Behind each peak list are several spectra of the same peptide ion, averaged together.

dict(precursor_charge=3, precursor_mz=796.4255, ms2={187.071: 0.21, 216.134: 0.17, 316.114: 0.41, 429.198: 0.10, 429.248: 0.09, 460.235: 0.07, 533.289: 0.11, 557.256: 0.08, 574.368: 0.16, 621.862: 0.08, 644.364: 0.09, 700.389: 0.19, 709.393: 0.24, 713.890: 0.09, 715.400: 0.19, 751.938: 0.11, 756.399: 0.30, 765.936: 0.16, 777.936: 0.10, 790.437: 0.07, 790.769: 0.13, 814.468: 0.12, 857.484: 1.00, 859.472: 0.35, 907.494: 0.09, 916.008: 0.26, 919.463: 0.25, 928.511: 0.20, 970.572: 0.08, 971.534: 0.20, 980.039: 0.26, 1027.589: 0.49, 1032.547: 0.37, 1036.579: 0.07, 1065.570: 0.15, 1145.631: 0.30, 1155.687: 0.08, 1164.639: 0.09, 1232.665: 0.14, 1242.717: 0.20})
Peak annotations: 644.364 [y5+], 715.400 [y6+], 814.468 [y7+], 928.511 [y8+], 1065.570 [y9+], 533.289 [y9++], 1164.639 [y10+], 713.890 [y12++], 777.936 [y13++], 859.472 [y14++], 916.008 [y15++], 980.039 [y16++], 1036.579 [y17++], 187.071 [b2+], 316.114 [b3+], 429.198 [b4+], 557.256 [b5+], 907.494 [y15-NH3++], 971.534 [y16-NH3++]
Best match: ADEIQIYKYVVHNVAHRFGK
Probability correct: 99%
Also possible: nothing close
Formula: C110H167N31O29 | Calculated mass: 2386.2546 Da | Share of listed intensity explained: 40% | Bond coverage: 13 of 19 | Source protein: Glutamine synthetase (glnA, P0A9C5) | Location: 233-252 | Order taken from the database: A1-D2, Y9-V10, H16-K20

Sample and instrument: The sample was sourced from Escherichia coli. Fragment ions were generated by HCD.